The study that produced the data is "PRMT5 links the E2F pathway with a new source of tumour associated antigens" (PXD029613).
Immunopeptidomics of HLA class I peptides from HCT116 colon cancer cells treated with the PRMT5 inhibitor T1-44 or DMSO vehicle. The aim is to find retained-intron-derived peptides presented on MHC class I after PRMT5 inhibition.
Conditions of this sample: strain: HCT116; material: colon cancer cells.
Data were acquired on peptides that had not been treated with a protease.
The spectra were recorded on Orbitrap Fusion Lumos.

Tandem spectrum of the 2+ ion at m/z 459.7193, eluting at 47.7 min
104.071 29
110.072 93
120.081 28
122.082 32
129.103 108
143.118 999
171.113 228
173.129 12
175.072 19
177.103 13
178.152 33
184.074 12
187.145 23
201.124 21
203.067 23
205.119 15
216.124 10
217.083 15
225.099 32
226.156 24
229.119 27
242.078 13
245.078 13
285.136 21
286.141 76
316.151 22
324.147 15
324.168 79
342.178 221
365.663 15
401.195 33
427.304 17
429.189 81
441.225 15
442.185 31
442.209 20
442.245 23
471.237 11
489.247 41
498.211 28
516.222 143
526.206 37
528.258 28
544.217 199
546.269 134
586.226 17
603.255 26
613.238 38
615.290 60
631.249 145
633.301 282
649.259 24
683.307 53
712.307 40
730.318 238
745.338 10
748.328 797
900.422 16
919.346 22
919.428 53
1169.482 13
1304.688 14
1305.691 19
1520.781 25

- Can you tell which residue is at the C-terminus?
  Residue: valine (V).

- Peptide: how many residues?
  Peptide length = 9 residues.

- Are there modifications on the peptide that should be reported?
  No, none.

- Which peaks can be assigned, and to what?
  [(110.072, "immonium H"), (120.081, "immonium F"), (143.118, "a2"), (171.113, "b2"), (175.072, "int. DS-CO"), (201.124, "int. LD-CO"), (203.067, "int. DS"), (205.119, "y2"), (225.099, "int. HS"), (229.119, "int. LD"), (285.136, "int. FH"), (286.141, "b3"), (316.151, "int. LDS"), (324.168, "y3-H2O"), (342.178, "y3"), (365.663, "y7-H2O²⁺"), (429.189, "int. SGFH"), (471.237, "y4-H2O"), (489.247, "y4"), (528.258, "y5-H2O"), (546.269, "y5"), (615.290, "y6-H2O"), (633.301, "y6"), (730.318, "y7-H2O"), (748.328, "y7")]

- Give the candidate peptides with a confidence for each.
  GLDSGFHSV - 99%

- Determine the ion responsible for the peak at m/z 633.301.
  The identity of the m/z 633.301 peak is y6: the last 6 residues (SGFHSV), charge 1+.

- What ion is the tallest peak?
  For m/z 143.118, the assignment is a2: the first 2 residues (GL), charge 1+, minus CO.